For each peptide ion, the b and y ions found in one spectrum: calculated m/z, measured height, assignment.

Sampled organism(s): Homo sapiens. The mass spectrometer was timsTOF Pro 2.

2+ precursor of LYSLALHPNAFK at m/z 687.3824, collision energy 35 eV
277.155 493 b2
364.187 506 b3
365.218 376 y3
477.271 284 b4
479.261 407 y4
548.308 432 b5
576.314 956 y5
661.392 271 b6
713.373 771 y6
798.451 278 b7
826.457 296 y7
895.504 80 b8
897.494 999 y8
1009.547 469 b9
1010.578 500 y9
1080.584 204 b10
1097.610 635 y10
1227.652 68 b11
1260.674 142 y11

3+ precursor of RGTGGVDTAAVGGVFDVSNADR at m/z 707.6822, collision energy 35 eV
264.648 163 b6++
290.146 327 y2
322.162 248 b7++
331.167 193 y6++
361.183 108 y3
372.199 274 b4
372.685 294 b8++
408.204 307 b9++
429.220 65 b5
443.723 718 b10++
462.215 268 y8++
475.226 473 y4
493.257 862 b11++
521.767 356 b12++
528.289 219 b6
540.259 271 y10++
550.278 248 b13++
562.258 457 y5
599.812 189 b14++
618.304 235 y12++
643.316 180 b7
661.326 653 y6
673.347 189 b15++
730.860 33 b16++
744.363 343 b8
776.353 960 y7
815.401 999 b9
823.910 166 b18++
886.438 353 b10
923.422 966 y8
954.458 131 y20++
985.506 336 b11
1022.490 323 y9
1042.528 140 b12
1079.512 310 y10
1099.549 490 b13
1136.533 529 y11
1198.617 176 b14
1235.601 450 y12
1306.639 33 y13
1345.686 121 b15
1460.713 121 b16

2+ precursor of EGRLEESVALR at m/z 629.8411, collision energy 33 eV
359.240 494 y3
545.341 344 y5
585.299 264 b5
674.383 987 y6
714.342 115 b6
801.374 999 b7
803.426 126 y7
900.442 276 b8
916.510 609 y8
971.479 861 b9
1084.563 471 b10

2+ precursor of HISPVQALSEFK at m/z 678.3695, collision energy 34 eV
251.150 483 b2
294.181 522 y2
338.182 503 b3
423.224 131 y3
510.256 581 y4
534.303 509 b5
623.340 477 y5
662.362 313 b6
694.377 320 y6
733.399 222 b7
822.436 255 y7
846.483 170 b8
921.504 281 y8
933.515 78 b9
1018.557 999 y9
1062.558 209 b10
1105.589 542 y10
1209.626 261 b11
1218.673 307 y11

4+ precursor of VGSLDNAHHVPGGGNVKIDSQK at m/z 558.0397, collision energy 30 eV
466.223 615 b9++
477.230 323 y4
523.285 353 y10++
551.796 414 y11++
590.314 250 y5
600.323 999 y12++
649.857 700 y13++
706.837 311 b15++
718.386 347 y14++
718.409 268 y6
756.371 128 b16++
794.379 311 b8
931.438 207 b9
988.542 158 y9
1030.506 171 b10
1045.564 61 y10
1199.638 311 y12

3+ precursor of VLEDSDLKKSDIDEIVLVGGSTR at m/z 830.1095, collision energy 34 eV
420.220 759 y4
457.229 92 b4
477.242 851 y5
544.261 555 b5
576.310 999 y6
615.814 879 b11++
659.288 111 b6
672.356 509 b12++
687.367 426 y13++
689.394 796 y7
729.870 592 b13++
730.883 842 y14++
772.372 481 b7
788.462 786 y8
794.391 647 b14++
850.933 833 b15++
900.467 638 b8
901.547 481 y9
957.009 620 b17++
973.034 684 y18++
1006.544 647 b18++
1028.562 111 b9
1030.589 259 y10
1035.054 666 b19++
1063.565 416 b20++
1074.063 574 y20++
1138.584 92 y21++
1145.616 92 y11
1230.621 416 b11
1258.700 805 y12